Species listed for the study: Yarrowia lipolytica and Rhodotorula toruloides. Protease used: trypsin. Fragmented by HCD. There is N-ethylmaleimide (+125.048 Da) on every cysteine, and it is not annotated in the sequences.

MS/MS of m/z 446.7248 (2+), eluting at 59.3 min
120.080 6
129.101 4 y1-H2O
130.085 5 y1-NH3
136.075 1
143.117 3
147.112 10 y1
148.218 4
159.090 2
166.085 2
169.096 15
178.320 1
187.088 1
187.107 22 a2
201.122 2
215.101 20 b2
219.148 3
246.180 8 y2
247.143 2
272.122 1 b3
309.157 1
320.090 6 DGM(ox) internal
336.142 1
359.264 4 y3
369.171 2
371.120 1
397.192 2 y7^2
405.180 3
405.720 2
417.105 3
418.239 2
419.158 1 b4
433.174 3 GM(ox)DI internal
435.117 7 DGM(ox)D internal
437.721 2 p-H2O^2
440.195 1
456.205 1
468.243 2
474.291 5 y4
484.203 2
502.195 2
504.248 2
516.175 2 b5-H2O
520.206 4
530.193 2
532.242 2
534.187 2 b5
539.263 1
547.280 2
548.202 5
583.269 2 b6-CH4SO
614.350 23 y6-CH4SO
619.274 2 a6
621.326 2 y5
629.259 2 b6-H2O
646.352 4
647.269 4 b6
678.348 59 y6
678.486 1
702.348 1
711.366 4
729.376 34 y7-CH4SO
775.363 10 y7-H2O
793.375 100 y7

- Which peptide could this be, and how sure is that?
  VDGM(ox)DIVK
Confidence: secure
Competing matches: none

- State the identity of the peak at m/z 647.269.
  m/z 647.269 is labelled b6, which refers to the first 6 residues (VDGMDI), charge 1+.